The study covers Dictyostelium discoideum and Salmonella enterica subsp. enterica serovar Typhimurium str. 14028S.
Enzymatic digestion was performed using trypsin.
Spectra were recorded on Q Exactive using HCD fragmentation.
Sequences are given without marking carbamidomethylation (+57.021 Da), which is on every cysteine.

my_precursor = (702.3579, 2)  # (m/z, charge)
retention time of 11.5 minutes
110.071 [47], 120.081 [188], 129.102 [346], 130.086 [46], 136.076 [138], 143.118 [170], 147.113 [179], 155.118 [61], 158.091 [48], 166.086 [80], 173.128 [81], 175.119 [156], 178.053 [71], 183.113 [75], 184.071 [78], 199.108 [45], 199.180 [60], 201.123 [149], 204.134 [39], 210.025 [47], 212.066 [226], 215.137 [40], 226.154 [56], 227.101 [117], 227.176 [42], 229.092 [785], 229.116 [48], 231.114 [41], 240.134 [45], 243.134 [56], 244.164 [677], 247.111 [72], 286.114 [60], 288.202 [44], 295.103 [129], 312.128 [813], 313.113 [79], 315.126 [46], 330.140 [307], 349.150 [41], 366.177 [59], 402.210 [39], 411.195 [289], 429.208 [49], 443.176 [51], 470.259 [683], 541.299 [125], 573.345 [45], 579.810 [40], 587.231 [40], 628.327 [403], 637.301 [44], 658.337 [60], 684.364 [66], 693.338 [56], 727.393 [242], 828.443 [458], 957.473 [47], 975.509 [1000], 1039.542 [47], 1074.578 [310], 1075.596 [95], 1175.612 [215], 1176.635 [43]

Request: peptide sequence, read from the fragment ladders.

Neutral mass 1402.701 Da (precursor m/z 702.3579, 2+).

Starting from water plus a proton (19.018), the y series reads from the C-terminus:
y1 147.113: +128.095 = K
y2 244.164: +97.051 = P
y4 470.259: +226.095 = a gap that could be E + P
y5 541.299: +71.040 = A
y6 628.327: +87.028 = S
y7 727.393: +99.066 = V
y8 828.443: +101.050 = T
y9 975.509: +147.066 = F
y10 1074.578: +99.069 = V
y11 1175.612: +101.034 = T
From the last y ion to the intact peptide (MH+): 228.10 = a gap that could be D + L/I, or E + V, or M + P, or N + N

b series, N-terminal residue first, counted from a proton (1.007):
b2 229.092: +228.085 = a gap that could be M + P, or N + N
b3 330.140: +101.048 = T
b4 429.208: +99.068 = V

That gives <gap 228.085>TVFTVSA<gap 226.095>PK; these steps do not settle the rest.

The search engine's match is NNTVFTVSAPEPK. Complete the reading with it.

Gap 228.085 -> NN (228.086)
Gap 226.095 -> PE (226.095)
Peptide mass: 1402.709 Da (calculated).

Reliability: highly likely, 90%
Annotation:
147.113 → y1
244.164 → y2
470.259 → y4
541.299 → y5
628.327 → y6
727.393 → y7
828.443 → y8
975.509 → y9
1074.578 → y10
1175.612 → y11
229.092 → b2
330.140 → b3
429.208 → b4
129.102 → y1-18
130.086 → y1-17
226.154 → y2-18
579.810 → y11-17^2+
212.066 → b2-17
312.128 → b3-18
313.113 → b3-17
411.195 → b4-18
173.128 → int. TV-28
183.113 → int. TV-18
199.108 → int. PE-28
201.123 → int. TV
227.101 → int. PE
120.081 → immonium F